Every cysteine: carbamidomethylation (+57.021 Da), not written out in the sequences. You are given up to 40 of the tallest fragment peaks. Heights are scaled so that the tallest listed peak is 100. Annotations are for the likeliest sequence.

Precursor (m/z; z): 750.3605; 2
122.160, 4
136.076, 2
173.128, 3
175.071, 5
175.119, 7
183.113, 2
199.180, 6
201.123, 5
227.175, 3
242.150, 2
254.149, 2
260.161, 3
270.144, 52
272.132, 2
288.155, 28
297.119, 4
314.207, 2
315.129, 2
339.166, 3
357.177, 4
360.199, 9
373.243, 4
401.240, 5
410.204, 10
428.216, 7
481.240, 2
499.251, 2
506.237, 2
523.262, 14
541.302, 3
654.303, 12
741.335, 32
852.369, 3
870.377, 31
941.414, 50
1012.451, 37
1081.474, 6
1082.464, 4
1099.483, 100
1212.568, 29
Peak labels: 175.12 is y1; 360.20 is y3; 523.26 is y4; 654.30 is y5; 741.34 is y6; 870.38 is y7; 941.41 is y8; 1012.45 is y9; 1099.48 is y10; 1212.57 is y11; 175.07 is b2; 288.16 is b3; 401.24 is b4; 272.13 is y2-NH3; 506.24 is y4-NH3; 852.37 is y7-H2O; 1081.47 is y10-H2O; 1082.46 is y10-NH3; 270.14 is b3-H2O; 541.30 is b6-H2O; 260.16 is a3; 373.24 is a4; 173.13 is internal-SI-CO; 183.11 is internal-SI-H2O; 199.18 is internal-II-CO; 201.12 is internal-SI; 227.18 is internal-II; 314.21 is internal-SII; 136.08 is imm Y
Assignment: SSIISAAESMYANR (0.99)
Molecular formula: C62H102N18O23S; Monoisotopic mass: 1498.7086 Da; Error: -1.4 ppm; Intensity explained: 91%; Bonds covered: 11 of 13; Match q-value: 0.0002; Source protein: Peptidase, M16 family (PBR_1208, D8DZ96); Species: Segatella baroniae; Residues whose order the peaks leave open: A12-N13

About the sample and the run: The sample was taken from Segatella baroniae B14. The sample: strain: B14; material: cells; medium: M2-B. The protein sample was treated with trypsin for digestion. Fragmentation by HCD; spectra measured on Q Exactive HF.